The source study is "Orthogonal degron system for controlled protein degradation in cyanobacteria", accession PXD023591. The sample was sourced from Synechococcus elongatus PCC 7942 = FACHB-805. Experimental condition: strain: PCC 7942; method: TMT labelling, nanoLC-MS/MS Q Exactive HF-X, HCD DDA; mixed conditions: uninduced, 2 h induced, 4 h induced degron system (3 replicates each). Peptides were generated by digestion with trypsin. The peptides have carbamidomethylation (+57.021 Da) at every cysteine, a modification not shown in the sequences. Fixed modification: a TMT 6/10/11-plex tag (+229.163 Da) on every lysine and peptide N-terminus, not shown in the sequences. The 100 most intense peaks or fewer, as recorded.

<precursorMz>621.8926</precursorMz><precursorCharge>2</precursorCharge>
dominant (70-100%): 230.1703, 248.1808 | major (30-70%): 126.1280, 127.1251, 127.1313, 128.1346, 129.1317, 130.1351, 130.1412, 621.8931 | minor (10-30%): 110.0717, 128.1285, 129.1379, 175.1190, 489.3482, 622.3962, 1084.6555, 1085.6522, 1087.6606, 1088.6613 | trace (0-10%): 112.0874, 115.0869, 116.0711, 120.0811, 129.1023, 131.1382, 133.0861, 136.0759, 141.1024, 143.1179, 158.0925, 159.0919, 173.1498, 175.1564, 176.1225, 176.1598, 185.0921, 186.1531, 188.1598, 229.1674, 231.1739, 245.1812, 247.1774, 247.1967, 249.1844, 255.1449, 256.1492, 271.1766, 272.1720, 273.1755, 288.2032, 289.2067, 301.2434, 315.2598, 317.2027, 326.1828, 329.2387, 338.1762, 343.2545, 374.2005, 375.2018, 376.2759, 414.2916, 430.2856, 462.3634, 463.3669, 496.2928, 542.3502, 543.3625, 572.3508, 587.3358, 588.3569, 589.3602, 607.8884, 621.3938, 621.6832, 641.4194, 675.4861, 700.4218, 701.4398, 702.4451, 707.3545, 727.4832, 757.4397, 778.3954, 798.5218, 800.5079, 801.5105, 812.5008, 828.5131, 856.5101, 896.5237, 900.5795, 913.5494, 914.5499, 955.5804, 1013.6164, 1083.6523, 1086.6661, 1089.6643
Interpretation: SQAALGVVLR
Confidence: 90%
Share of listed intensity explained: 60%
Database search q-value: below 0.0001
Order not fixed by the main ion series: none
Fragment ions: y1 = 175.1190; y2 = 288.2032; y5 = 543.3625; y7 = 727.4832; y8 = 798.5218; b1 = 317.2027; b4 = 587.3358; b5 = 700.4218; b6 = 757.4397; b7 = 856.5101; b8 = 955.5804; y1-NH3 = 158.0925; y2-NH3 = 271.1766; a7 = 828.5131; prec++ = 621.8931; Imm-R-NH3 = 112.0874; whole tag = 230.1703; reporter ion = 126.1280; reporter ion = 127.1251; reporter ion = 127.1313; reporter ion = 128.1285; reporter ion = 128.1346; reporter ion = 129.1317; reporter ion = 129.1379; reporter ion = 130.1351; reporter ion = 130.1412; reporter ion = 131.1382; y1 isotope = 176.1225; whole tag isotope = 231.1739; prec++ isotope = 622.3962